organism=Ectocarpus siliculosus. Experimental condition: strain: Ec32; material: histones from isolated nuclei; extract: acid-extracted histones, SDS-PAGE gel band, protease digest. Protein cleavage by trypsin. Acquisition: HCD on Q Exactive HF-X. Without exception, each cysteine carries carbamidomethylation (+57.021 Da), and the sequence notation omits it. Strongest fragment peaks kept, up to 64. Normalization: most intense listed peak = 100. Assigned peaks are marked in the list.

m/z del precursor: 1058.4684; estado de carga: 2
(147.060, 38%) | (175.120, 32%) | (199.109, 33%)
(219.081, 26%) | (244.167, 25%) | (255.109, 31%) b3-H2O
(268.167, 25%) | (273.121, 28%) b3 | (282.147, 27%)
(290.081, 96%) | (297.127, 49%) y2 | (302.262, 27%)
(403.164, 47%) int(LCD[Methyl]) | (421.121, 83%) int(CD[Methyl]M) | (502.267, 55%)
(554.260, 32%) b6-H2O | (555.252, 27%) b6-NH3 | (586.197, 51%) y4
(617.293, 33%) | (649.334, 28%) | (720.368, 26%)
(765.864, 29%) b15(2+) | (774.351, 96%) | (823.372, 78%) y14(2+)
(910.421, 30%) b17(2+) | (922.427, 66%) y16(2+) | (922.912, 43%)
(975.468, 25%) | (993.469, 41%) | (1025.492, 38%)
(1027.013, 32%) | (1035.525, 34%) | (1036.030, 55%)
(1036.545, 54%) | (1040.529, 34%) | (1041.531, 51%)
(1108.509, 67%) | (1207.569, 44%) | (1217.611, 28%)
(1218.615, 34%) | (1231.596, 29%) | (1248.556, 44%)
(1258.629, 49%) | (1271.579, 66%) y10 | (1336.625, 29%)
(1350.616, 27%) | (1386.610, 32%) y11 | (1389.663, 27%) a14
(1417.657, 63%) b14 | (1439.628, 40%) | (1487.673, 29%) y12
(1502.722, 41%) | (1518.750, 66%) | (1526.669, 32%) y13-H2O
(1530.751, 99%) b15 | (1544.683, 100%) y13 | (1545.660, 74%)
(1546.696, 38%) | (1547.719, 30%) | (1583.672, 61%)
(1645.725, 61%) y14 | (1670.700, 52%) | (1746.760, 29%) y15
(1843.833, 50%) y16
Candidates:
1. GTNPTTGTDTRDSLLCD[Methyl]MF (good)
Modified residues: methylation on D17
Chemical formula: C86H138N24O34S2
Error: -1.2 ppm
Species: Ectocarpus siliculosus
Residues the ladder does not order: G1-N3, T10-L14, C16-D17, M18-F19